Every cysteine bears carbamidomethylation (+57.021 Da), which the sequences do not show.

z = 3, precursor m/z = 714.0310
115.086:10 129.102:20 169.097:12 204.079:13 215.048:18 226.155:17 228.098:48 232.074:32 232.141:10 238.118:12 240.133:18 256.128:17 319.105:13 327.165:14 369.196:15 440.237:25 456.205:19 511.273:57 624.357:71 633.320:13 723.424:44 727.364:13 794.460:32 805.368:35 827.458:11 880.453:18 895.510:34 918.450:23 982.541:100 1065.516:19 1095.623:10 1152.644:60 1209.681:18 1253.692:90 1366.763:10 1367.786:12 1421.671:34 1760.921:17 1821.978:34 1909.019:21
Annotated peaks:
* 232.141 = y2 +GR
* 369.196 = y3 +H
* 440.237 = y4 +A
* 511.273 = y5 +A
* 624.357 = y6 +L
* 723.424 = y7 +V
* 794.460 = y8 +A
* 895.510 = y9 +T
* 982.541 = y10 +S
* 1095.623 = y11 +L
* 1152.644 = y12 +G
* 1253.692 = y13 +T
* 1366.763 = y14 +I
* 827.458 = y17^2+ +ASE
* 1821.978 = y19 +PA
* 1909.019 = y20 +S
* 232.074 = b2 +AC
* 319.105 = b3 +S
* 204.079 = a2
* 169.097 = internal PA
* 238.118 = internal SPA-H2O
* 240.133 = internal PAA
* 256.128 = internal SPA
* 327.165 = internal SPAA
* 456.205 = internal PAASE
Best candidate: ACSPAASEITGLSTAVLAAHGR - 0.99
Elemental formula: C89H150N28O31S
Mass error: -1.4 ppm
Backbone bonds with an ion: 16 of 21
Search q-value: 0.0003
Observed mass: 2139.071 Da
Order taken from the database: A1-C2, P4-A5, A6-E8, G21-R22

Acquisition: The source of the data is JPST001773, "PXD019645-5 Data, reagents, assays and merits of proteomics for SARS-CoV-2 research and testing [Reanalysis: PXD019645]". Proteins were cut into peptides with trypsin. The instrument used was Orbitrap Fusion Lumos.